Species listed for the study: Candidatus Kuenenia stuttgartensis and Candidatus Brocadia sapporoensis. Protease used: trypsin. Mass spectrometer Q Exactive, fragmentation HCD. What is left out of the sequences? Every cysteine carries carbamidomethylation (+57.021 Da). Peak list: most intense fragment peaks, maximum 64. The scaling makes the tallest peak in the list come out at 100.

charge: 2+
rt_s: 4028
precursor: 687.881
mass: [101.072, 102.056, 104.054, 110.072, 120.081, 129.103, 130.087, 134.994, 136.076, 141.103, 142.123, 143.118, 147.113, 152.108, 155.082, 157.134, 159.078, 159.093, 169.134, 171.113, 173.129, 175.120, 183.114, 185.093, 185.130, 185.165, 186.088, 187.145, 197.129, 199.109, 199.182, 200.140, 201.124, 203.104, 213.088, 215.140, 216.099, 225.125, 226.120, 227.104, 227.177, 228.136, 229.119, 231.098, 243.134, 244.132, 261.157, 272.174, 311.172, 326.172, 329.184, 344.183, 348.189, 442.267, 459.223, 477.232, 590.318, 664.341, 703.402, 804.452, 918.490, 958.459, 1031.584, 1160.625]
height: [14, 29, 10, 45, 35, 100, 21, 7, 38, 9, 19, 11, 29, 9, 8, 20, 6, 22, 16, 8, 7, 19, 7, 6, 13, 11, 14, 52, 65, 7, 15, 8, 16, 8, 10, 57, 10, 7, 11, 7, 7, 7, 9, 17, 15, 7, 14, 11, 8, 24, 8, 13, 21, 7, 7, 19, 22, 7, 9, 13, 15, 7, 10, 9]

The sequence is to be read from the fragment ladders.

Precursor record: m/z 687.881 | charge 2+ | neutral mass 1373.747 Da.

From the C-terminus, the y series, with water plus one proton (19.018) as its origin:
y1 147.113: +128.095 = K
y2 261.157: +114.044 = N
y3 348.189: +87.032 = S
y4 477.232: +129.043 = E
y5 590.318: +113.086 = L/I
y6 703.402: +113.084 = L/I
y7 804.452: +101.050 = T
y8 918.490: +114.038 = N
y9 1031.584: +113.094 = L/I
y10 1160.625: +129.041 = E
What is left from the last y ion to MH+: 214.13 = maybe L/I + T; order not shown

b series | from N-terminus | start H+ (1.007):
b2 215.140: +214.133 = maybe L/I + T; order not shown
b3 344.183: +129.043 = E

That gives {214.133}ELNTLLESNK; these steps do not settle the rest. Each L may be isoleucine.

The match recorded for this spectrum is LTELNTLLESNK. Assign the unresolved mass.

The gap of 214.133 is LT, calculated 214.132.
Total: 1373.740 Da calculated, 1373.747 Da from the precursor.

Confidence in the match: 99%
Ions assigned:
102.056 → imm(E)
129.103 → y1-H2O+
130.087 → y1-NH3+
147.113 → y1+
187.145 → a2+
197.129 → b2-H2O+
215.140 → b2+
244.132 → y2-NH3+
261.157 → y2+
311.172 → internal LNT-H2O
326.172 → b3-H2O+
329.184 → internal LNT
344.183 → b3+
348.189 → y3+
442.267 → internal LNTL
459.223 → y4-H2O+
477.232 → y4+
590.318 → y5+
703.402 → y6+
804.452 → y7+
918.490 → y8+
1031.584 → y9+
1160.625 → y10+